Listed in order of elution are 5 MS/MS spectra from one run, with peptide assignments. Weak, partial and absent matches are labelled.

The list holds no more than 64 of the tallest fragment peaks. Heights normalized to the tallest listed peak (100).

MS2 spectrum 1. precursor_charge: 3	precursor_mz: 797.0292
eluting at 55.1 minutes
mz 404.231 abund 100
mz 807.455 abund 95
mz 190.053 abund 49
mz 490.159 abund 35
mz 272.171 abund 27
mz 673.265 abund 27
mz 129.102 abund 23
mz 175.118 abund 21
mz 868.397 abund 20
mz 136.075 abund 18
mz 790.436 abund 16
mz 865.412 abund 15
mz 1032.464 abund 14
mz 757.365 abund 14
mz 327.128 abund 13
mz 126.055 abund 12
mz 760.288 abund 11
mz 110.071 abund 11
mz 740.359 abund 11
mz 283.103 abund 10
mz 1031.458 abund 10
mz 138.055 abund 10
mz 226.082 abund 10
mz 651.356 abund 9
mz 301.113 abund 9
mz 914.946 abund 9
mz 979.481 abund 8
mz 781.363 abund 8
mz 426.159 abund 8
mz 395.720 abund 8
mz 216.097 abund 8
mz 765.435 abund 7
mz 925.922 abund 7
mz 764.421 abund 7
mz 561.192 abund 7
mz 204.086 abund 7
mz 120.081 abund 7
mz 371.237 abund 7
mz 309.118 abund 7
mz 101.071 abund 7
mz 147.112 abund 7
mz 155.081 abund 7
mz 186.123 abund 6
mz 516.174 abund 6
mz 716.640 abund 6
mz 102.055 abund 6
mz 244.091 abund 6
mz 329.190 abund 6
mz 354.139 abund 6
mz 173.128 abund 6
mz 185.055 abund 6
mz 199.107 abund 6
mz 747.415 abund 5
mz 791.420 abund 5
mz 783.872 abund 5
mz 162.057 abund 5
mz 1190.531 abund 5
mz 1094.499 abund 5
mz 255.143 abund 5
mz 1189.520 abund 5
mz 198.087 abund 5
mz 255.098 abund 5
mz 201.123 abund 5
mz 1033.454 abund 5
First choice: [Acetyl]-M[Oxidation]ENGAVYSPTTEEDPGPARGPR, fairly confident
Modifications: acetylation on the N-terminus and oxidation on M1 | Theoretical neutral mass: 2388.0652 Da | Precursor error: +0.2 ppm | Intensity explained: 64% | Protein match: CKLF-like MARVEL transmembrane domain-containing protein 6 (CMTM6, Q9NX76) | Residues: 1-22
Fragment ions:
mz 404.231 abund 100 "y8++"
mz 807.455 abund 95 "y8"
mz 190.053 abund 49 "b1"
mz 490.159 abund 35 "b4"
mz 272.171 abund 27 "y2"
mz 673.265 abund 27 "internal-PTTEED"
mz 129.102 abund 23 "?"
mz 175.118 abund 21 "y1"
mz 868.397 abund 20 "?"
mz 136.075 abund 18 "imm Y"
mz 790.436 abund 16 "y8-NH3"
mz 865.412 abund 15 "y16++"
mz 1032.464 abund 14 "?"
mz 757.365 abund 14 "?"
mz 327.128 abund 13 "?"
mz 126.055 abund 12 "?"
mz 760.288 abund 11 "?"
mz 110.071 abund 11 "?"
mz 740.359 abund 11 "y14++"
mz 283.103 abund 10 "internal-ENG-H2O"
mz 1031.458 abund 10 "?"
mz 138.055 abund 10 "?"
mz 226.082 abund 10 "internal-EN-H2O"
mz 651.356 abund 9 "?"
mz 301.113 abund 9 "internal-ENG"
mz 914.946 abund 9 "y17++"
mz 979.481 abund 8 "?"
mz 781.363 abund 8 "?"
mz 426.159 abund 8 "b4-CH4SO"
mz 395.720 abund 8 "y8-NH3++"
mz 216.097 abund 8 "internal-EN-CO"
mz 765.435 abund 7 "?"
mz 925.922 abund 7 "?"
mz 764.421 abund 7 "?"
mz 561.192 abund 7 "b5"
mz 204.086 abund 7 "?"
mz 120.081 abund 7 "?"
mz 371.237 abund 7 "?"
mz 309.118 abund 7 "?"
mz 101.071 abund 7 "?"
mz 147.112 abund 7 "?"
mz 155.081 abund 7 "internal-PG"
mz 186.123 abund 6 "?"
mz 516.174 abund 6 "?"
mz 716.640 abund 6 "?"
mz 102.055 abund 6 "imm E"
mz 244.091 abund 6 "internal-EN"
mz 329.190 abund 6 "y3"
mz 354.139 abund 6 "?"
mz 173.128 abund 6 "?"
mz 185.055 abund 6 "?"
mz 199.107 abund 6 "internal-PT"
mz 747.415 abund 5 "?"
mz 791.420 abund 5 "?"
mz 783.872 abund 5 "y15++"
mz 162.057 abund 5 "a1"
mz 1190.531 abund 5 "?"
mz 1094.499 abund 5 "?"
mz 255.143 abund 5 "y2-NH3"
mz 1189.520 abund 5 "?"
mz 198.087 abund 5 "?"
mz 255.098 abund 5 "b2-CH4SO"
mz 201.123 abund 5 "?"
mz 1033.454 abund 5 "?"

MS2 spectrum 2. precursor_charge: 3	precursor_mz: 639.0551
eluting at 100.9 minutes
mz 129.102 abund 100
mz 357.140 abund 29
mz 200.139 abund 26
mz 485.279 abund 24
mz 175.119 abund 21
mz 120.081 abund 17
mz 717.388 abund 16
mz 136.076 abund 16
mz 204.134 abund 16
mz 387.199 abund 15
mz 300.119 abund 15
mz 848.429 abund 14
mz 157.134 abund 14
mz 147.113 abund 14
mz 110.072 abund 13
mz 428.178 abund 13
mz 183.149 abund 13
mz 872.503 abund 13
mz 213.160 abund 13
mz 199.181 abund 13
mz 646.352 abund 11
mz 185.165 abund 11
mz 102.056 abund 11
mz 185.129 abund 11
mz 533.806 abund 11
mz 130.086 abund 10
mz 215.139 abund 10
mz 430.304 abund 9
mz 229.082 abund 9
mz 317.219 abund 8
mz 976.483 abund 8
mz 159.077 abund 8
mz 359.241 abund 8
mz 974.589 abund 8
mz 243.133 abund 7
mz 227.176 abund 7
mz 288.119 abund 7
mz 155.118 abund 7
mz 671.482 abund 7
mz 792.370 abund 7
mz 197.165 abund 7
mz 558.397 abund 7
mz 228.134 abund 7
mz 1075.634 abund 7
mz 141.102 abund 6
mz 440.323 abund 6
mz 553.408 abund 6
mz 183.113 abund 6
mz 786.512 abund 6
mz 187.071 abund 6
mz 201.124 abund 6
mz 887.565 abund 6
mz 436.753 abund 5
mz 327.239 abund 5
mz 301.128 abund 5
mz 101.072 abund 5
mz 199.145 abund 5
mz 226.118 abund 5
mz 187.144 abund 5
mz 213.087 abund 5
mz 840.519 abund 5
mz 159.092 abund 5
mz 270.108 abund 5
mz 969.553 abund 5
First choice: KVVLLTGETSTDLKLLGK, confident
Modifications: none | Theoretical neutral mass: 1914.1401 Da | Precursor error: +1.7 ppm | Intensity explained: 33% | Protein match: U5 small nuclear ribonucleoprotein 200 kDa helicase (SNRNP200, O75643) | Residues: 1404-1421
Fragment ions:
mz 129.102 abund 100 "y1-H2O"
mz 357.140 abund 29 "?"
mz 200.139 abund 26 "?"
mz 485.279 abund 24 "?"
mz 175.119 abund 21 "?"
mz 120.081 abund 17 "?"
mz 717.388 abund 16 "?"
mz 136.076 abund 16 "?"
mz 204.134 abund 16 "y2"
mz 387.199 abund 15 "?"
mz 300.119 abund 15 "?"
mz 848.429 abund 14 "?"
mz 157.134 abund 14 "?"
mz 147.113 abund 14 "y1"
mz 110.072 abund 13 "?"
mz 428.178 abund 13 "?"
mz 183.149 abund 13 "?"
mz 872.503 abund 13 "?"
mz 213.160 abund 13 "?"
mz 199.181 abund 13 "?"
mz 646.352 abund 11 "?"
mz 185.165 abund 11 "?"
mz 102.056 abund 11 "imm E"
mz 185.129 abund 11 "?"
mz 533.806 abund 11 "?"
mz 130.086 abund 10 "y1-NH3"
mz 215.139 abund 10 "?"
mz 430.304 abund 9 "y4"
mz 229.082 abund 9 "?"
mz 317.219 abund 8 "y3"
mz 976.483 abund 8 "?"
mz 159.077 abund 8 "?"
mz 359.241 abund 8 "?"
mz 974.589 abund 8 "y9"
mz 243.133 abund 7 "?"
mz 227.176 abund 7 "?"
mz 288.119 abund 7 "?"
mz 155.118 abund 7 "b3-H2O++"
mz 671.482 abund 7 "y6"
mz 792.370 abund 7 "?"
mz 197.165 abund 7 "?"
mz 558.397 abund 7 "y5"
mz 228.134 abund 7 "?"
mz 1075.634 abund 7 "y10"
mz 141.102 abund 6 "?"
mz 440.323 abund 6 "b4"
mz 553.408 abund 6 "b5"
mz 183.113 abund 6 "?"
mz 786.512 abund 6 "y7"
mz 187.071 abund 6 "?"
mz 201.124 abund 6 "?"
mz 887.565 abund 6 "y8"
mz 436.753 abund 5 "?"
mz 327.239 abund 5 "b3"
mz 301.128 abund 5 "?"
mz 101.072 abund 5 "?"
mz 199.145 abund 5 "?"
mz 226.118 abund 5 "?"
mz 187.144 abund 5 "?"
mz 213.087 abund 5 "?"
mz 840.519 abund 5 "b8"
mz 159.092 abund 5 "?"
mz 270.108 abund 5 "?"
mz 969.553 abund 5 "?"

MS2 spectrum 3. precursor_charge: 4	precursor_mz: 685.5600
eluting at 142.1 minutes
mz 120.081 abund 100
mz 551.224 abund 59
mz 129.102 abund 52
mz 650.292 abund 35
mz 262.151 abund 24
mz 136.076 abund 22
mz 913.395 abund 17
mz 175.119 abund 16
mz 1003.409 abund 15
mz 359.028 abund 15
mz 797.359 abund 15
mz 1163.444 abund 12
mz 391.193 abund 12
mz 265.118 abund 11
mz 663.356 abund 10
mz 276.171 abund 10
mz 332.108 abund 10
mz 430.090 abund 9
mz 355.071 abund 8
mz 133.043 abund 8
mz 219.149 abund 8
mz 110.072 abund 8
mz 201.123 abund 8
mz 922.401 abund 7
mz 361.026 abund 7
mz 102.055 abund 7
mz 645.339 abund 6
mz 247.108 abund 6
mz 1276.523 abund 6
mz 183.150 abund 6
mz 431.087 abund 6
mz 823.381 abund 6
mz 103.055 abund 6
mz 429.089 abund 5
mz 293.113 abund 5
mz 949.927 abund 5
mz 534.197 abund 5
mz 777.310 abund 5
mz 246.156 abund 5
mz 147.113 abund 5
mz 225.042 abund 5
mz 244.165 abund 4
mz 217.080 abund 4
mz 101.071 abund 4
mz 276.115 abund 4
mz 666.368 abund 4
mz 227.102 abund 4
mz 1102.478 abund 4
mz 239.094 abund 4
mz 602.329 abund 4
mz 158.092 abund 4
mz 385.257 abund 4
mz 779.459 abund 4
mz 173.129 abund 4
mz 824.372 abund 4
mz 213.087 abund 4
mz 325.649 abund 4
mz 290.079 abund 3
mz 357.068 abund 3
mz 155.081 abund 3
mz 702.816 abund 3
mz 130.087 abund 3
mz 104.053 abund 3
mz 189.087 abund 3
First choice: EYFKLC[Carbamidomethyl]PENFRDEDVFVC[Carbamidomethyl]ESR, fairly confident
Modifications: carbamidomethylation on C6 and carbamidomethylation on C18 | Theoretical neutral mass: 2738.2105 Da | Precursor error: +0.1 ppm | Intensity explained: 60% | Protein match: Protein polybromo-1 (PBRM1, Q86U86) | Residues: 1042-1062
Fragment ions:
mz 120.081 abund 100 "imm F"
mz 551.224 abund 59 "y4"
mz 129.102 abund 52 "?"
mz 650.292 abund 35 "y5"
mz 262.151 abund 24 "y2"
mz 136.076 abund 22 "imm Y"
mz 913.395 abund 17 "b14-H2O++"
mz 175.119 abund 16 "y1"
mz 1003.409 abund 15 "?"
mz 359.028 abund 15 "?"
mz 797.359 abund 15 "y6"
mz 1163.444 abund 12 "?"
mz 391.193 abund 12 "y3"
mz 265.118 abund 11 "a2"
mz 663.356 abund 10 "b5-H2O"
mz 276.171 abund 10 "internal-FK"
mz 332.108 abund 10 "?"
mz 430.090 abund 9 "?"
mz 355.071 abund 8 "?"
mz 133.043 abund 8 "imm C(cam)"
mz 219.149 abund 8 "?"
mz 110.072 abund 8 "?"
mz 201.123 abund 8 "?"
mz 922.401 abund 7 "b14++"
mz 361.026 abund 7 "?"
mz 102.055 abund 7 "a1"
mz 645.339 abund 6 "?"
mz 247.108 abund 6 "?"
mz 1276.523 abund 6 "?"
mz 183.150 abund 6 "?"
mz 431.087 abund 6 "?"
mz 823.381 abund 6 "b6-H2O"
mz 103.055 abund 6 "?"
mz 429.089 abund 5 "?"
mz 293.113 abund 5 "b2"
mz 949.927 abund 5 "y15++"
mz 534.197 abund 5 "y4-NH3"
mz 777.310 abund 5 "?"
mz 246.156 abund 5 "?"
mz 147.113 abund 5 "?"
mz 225.042 abund 5 "?"
mz 244.165 abund 4 "?"
mz 217.080 abund 4 "internal-ES"
mz 101.071 abund 4 "?"
mz 276.115 abund 4 "y4++"
mz 666.368 abund 4 "?"
mz 227.102 abund 4 "internal-PE"
mz 1102.478 abund 4 "?"
mz 239.094 abund 4 "?"
mz 602.329 abund 4 "?"
mz 158.092 abund 4 "y1-NH3"
mz 385.257 abund 4 "?"
mz 779.459 abund 4 "?"
mz 173.129 abund 4 "?"
mz 824.372 abund 4 "b6-NH3"
mz 213.087 abund 4 "?"
mz 325.649 abund 4 "y5++"
mz 290.079 abund 3 "internal-C[Carbamidomethyl]E"
mz 357.068 abund 3 "?"
mz 155.081 abund 3 "?"
mz 702.816 abund 3 "?"
mz 130.087 abund 3 "?"
mz 104.053 abund 3 "?"
mz 189.087 abund 3 "internal-ES-CO"

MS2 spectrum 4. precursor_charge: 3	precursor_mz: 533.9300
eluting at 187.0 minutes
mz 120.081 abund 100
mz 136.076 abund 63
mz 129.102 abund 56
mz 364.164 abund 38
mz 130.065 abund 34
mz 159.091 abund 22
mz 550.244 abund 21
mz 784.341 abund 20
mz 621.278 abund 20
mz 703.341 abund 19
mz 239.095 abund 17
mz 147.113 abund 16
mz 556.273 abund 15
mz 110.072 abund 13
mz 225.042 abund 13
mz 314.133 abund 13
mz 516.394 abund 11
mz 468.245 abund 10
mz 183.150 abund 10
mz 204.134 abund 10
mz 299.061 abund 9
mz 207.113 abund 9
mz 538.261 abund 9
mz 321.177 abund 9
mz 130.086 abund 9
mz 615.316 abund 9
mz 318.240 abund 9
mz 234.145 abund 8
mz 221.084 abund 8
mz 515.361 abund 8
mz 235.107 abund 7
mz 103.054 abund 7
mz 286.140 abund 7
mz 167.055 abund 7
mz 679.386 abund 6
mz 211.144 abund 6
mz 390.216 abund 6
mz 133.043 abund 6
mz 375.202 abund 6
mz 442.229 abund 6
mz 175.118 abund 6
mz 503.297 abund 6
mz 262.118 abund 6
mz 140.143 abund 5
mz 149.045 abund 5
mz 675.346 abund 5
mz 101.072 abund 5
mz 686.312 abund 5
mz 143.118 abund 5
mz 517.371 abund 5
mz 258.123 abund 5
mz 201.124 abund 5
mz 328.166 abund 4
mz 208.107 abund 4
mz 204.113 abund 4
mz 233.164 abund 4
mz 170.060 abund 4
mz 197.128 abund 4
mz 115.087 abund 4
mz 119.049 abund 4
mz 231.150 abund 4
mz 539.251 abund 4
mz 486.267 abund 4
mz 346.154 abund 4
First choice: [Acetyl]-GDVKNFLYAWC[Carbamidomethyl]GK, fairly confident
Modifications: acetylation on the N-terminus and carbamidomethylation on C11 | Theoretical neutral mass: 1598.7551 Da | Precursor error: +8.1 ppm | Intensity explained: 65% | Protein match: ATP-dependent RNA helicase A (DHX9, Q08211) | Residues: 2-14
Fragment ions:
mz 120.081 abund 100 "imm F"
mz 136.076 abund 63 "imm Y"
mz 129.102 abund 56 "y1-H2O"
mz 364.164 abund 38 "y3"
mz 130.065 abund 34 "?"
mz 159.091 abund 22 "imm W"
mz 550.244 abund 21 "y4"
mz 784.341 abund 20 "y6"
mz 621.278 abund 20 "y5"
mz 703.341 abund 19 "b6"
mz 239.095 abund 17 "?"
mz 147.113 abund 16 "y1"
mz 556.273 abund 15 "b5"
mz 110.072 abund 13 "?"
mz 225.042 abund 13 "?"
mz 314.133 abund 13 "b3"
mz 516.394 abund 11 "?"
mz 468.245 abund 10 "?"
mz 183.150 abund 10 "?"
mz 204.134 abund 10 "y2"
mz 299.061 abund 9 "?"
mz 207.113 abund 9 "internal-YA-CO"
mz 538.261 abund 9 "b5-H2O"
mz 321.177 abund 9 "?"
mz 130.086 abund 9 "y1-NH3"
mz 615.316 abund 9 "?"
mz 318.240 abund 9 "?"
mz 234.145 abund 8 "?"
mz 221.084 abund 8 "?"
mz 515.361 abund 8 "?"
mz 235.107 abund 7 "internal-YA"
mz 103.054 abund 7 "?"
mz 286.140 abund 7 "a3"
mz 167.055 abund 7 "?"
mz 679.386 abund 6 "?"
mz 211.144 abund 6 "?"
mz 390.216 abund 6 "internal-KNF"
mz 133.043 abund 6 "imm C(cam)"
mz 375.202 abund 6 "internal-NFL"
mz 442.229 abund 6 "b4"
mz 175.118 abund 6 "?"
mz 503.297 abund 6 "internal-KNFL"
mz 262.118 abund 6 "internal-NF"
mz 140.143 abund 5 "?"
mz 149.045 abund 5 "?"
mz 675.346 abund 5 "a6"
mz 101.072 abund 5 "?"
mz 686.312 abund 5 "b6-NH3"
mz 143.118 abund 5 "?"
mz 517.371 abund 5 "?"
mz 258.123 abund 5 "internal-AW"
mz 201.124 abund 5 "?"
mz 328.166 abund 4 "?"
mz 208.107 abund 4 "?"
mz 204.113 abund 4 "?"
mz 233.164 abund 4 "?"
mz 170.060 abund 4 "?"
mz 197.128 abund 4 "?"
mz 115.087 abund 4 "?"
mz 119.049 abund 4 "?"
mz 231.150 abund 4 "?"
mz 539.251 abund 4 "?"
mz 486.267 abund 4 "?"
mz 346.154 abund 4 "y3-H2O"

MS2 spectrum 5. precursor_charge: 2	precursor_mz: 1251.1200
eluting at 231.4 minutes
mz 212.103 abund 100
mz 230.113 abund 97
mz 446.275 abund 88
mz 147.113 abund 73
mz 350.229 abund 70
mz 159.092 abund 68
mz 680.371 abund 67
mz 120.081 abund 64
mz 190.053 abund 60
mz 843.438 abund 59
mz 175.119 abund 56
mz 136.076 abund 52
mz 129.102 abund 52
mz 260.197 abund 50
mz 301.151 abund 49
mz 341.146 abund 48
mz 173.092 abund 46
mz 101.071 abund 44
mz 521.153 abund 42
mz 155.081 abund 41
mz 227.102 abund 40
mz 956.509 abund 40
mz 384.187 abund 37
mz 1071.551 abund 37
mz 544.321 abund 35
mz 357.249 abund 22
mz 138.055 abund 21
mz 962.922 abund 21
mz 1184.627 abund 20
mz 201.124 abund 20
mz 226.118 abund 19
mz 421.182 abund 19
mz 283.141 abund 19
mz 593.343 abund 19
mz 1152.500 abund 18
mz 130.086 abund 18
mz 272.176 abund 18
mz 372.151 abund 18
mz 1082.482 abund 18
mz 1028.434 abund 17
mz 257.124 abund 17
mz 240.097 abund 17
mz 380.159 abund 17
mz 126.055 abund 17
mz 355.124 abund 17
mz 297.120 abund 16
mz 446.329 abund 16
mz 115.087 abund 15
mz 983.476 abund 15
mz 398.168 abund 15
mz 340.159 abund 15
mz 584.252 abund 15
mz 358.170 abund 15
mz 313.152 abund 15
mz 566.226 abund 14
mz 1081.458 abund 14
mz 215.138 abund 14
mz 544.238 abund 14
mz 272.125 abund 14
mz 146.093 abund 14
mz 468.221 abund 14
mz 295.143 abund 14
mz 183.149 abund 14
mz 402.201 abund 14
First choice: ATGATQQDANASSLLDIYSFWLK at M+1, tentative; or ATGATQQDAN[Deamidated]ASSLLDIYSFWLK, doubtful; or ATGATQQ[Deamidated]DANASSLLDIYSFWLK, doubtful; or ATGATQ[Deamidated]QDANASSLLDIYSFWLK, doubtful
Protein match: Nucleolar and coiled-body phosphoprotein 1 (NOLC1, Q14978) | Residues: 37-59
Fragment ions (best match):
mz 212.103 abund 100 "b3-H2O"
mz 230.113 abund 97 "b3"
mz 446.275 abund 88 "y3"
mz 147.113 abund 73 "y1"
mz 350.229 abund 70 "?"
mz 159.092 abund 68 "imm W"
mz 680.371 abund 67 "y5"
mz 120.081 abund 64 "imm F"
mz 190.053 abund 60 "?"
mz 843.438 abund 59 "y6"
mz 175.119 abund 56 "?"
mz 136.076 abund 52 "imm Y"
mz 129.102 abund 52 "y1-H2O"
mz 260.197 abund 50 "y2"
mz 301.151 abund 49 "b4"
mz 341.146 abund 48 "?"
mz 173.092 abund 46 "b2"
mz 101.071 abund 44 "imm Q"
mz 521.153 abund 42 "?"
mz 155.081 abund 41 "b2-H2O"
mz 227.102 abund 40 "?"
mz 956.509 abund 40 "?"
mz 384.187 abund 37 "b5-H2O"
mz 1071.551 abund 37 "y8"
mz 544.321 abund 35 "?"
mz 357.249 abund 22 "?"
mz 138.055 abund 21 "?"
mz 962.922 abund 21 "?"
mz 1184.627 abund 20 "y9"
mz 201.124 abund 20 "internal-SL"
mz 226.118 abund 19 "?"
mz 421.182 abund 19 "?"
mz 283.141 abund 19 "b4-H2O"
mz 593.343 abund 19 "y4"
mz 1152.500 abund 18 "?"
mz 130.086 abund 18 "y1-NH3"
mz 272.176 abund 18 "?"
mz 372.151 abund 18 "internal-QQD"
mz 1082.482 abund 18 "?"
mz 1028.434 abund 17 "?"
mz 257.124 abund 17 "internal-QQ"
mz 240.097 abund 17 "?"
mz 380.159 abund 17 "internal-YSF-H2O"
mz 126.055 abund 17 "?"
mz 355.124 abund 17 "?"
mz 297.120 abund 16 "?"
mz 446.329 abund 16 "?"
mz 115.087 abund 15 "?"
mz 983.476 abund 15 "?"
mz 398.168 abund 15 "internal-YSF"
mz 340.159 abund 15 "internal-TQQ-H2O"
mz 584.252 abund 15 "internal-YSFW"
mz 358.170 abund 15 "internal-TQQ"
mz 313.152 abund 15 "?"
mz 566.226 abund 14 "?"
mz 1081.458 abund 14 "?"
mz 215.138 abund 14 "?"
mz 544.238 abund 14 "?"
mz 272.125 abund 14 "?"
mz 146.093 abund 14 "?"
mz 468.221 abund 14 "?"
mz 295.143 abund 14 "?"
mz 183.149 abund 14 "?"
mz 402.201 abund 14 "b5"

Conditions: Origin (species): Homo sapiens. Nuclear protein extracts of untreated PBMCs, split into four fractions, digested and analysed by LC-MS/MS on a Q Exactive high-resolution mass spectrometer. Experimental condition: material: peripheral blood mononuclear cells; treatment: untreated control; extract: nuclear proteins; method: Q Exactive LC-MS/MS. The digest was prepared with trypsin. Fragmentation was carried out by HCD.